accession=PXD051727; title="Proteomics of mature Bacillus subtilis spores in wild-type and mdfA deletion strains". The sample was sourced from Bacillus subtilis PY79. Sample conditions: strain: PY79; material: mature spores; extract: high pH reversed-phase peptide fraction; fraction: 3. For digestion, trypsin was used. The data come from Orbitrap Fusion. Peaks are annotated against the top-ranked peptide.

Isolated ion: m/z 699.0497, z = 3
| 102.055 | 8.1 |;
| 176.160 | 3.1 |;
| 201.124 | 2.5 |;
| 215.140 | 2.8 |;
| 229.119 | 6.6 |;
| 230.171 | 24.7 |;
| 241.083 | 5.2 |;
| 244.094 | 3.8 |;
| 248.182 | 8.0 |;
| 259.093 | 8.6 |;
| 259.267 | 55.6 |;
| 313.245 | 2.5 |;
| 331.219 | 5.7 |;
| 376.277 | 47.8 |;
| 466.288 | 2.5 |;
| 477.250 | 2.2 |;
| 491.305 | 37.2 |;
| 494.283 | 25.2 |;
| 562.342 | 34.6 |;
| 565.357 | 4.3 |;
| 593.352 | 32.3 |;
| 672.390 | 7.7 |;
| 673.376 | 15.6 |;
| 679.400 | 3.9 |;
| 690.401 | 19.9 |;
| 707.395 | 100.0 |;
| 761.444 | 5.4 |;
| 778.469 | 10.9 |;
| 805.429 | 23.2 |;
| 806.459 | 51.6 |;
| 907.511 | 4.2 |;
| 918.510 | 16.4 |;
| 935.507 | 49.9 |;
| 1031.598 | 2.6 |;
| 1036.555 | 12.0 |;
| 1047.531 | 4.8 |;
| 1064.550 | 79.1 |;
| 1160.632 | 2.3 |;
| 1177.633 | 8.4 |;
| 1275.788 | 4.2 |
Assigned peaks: 707.395 [b4], 1064.550 [b7], 806.459 [b5], 935.507 [b6], 376.277 [y1], 491.305 [y2], 562.342 [y3], 593.352 [b3], 494.283 [b2], 230.171 [whole tag], 805.429 [y5], 690.401 [y4], 918.510 [y6], 673.376 [y4-NH3], 1036.555 [a7], 778.469 [a5], 259.093 [internal EE], 1177.633 [b8], 102.055 [Imm-E], 672.390 [y4-H2O], 229.119 [internal VE], 331.219 [b1], 241.083 [internal EE-H2O], 1047.531 [b7-NH3], 565.357 [a3], 907.511 [a6], 679.400 [a4], 244.094 [internal DQ], 1031.598 [y7], 201.124 [internal VE-CO], 466.288 [a2], 1160.632 [y8]
Proposed peptide: [+229.1629]-TYVNVEEILDQADK[+229.1629]
Probability: 0.99
Mods: a TMT 6/10/11-plex tag on the N-terminus and a TMT 6/10/11-plex tag on K14; Formula: C87[13C]8H153N19[15N]2O31; Calculated mass: 2094.1250 Da; Mass error: +1.1 ppm; Matched intensity: 89%; Protein's organism: Bacillus subtilis; Measured neutral mass: 2094.127 Da; Residues whose order the peaks leave open: none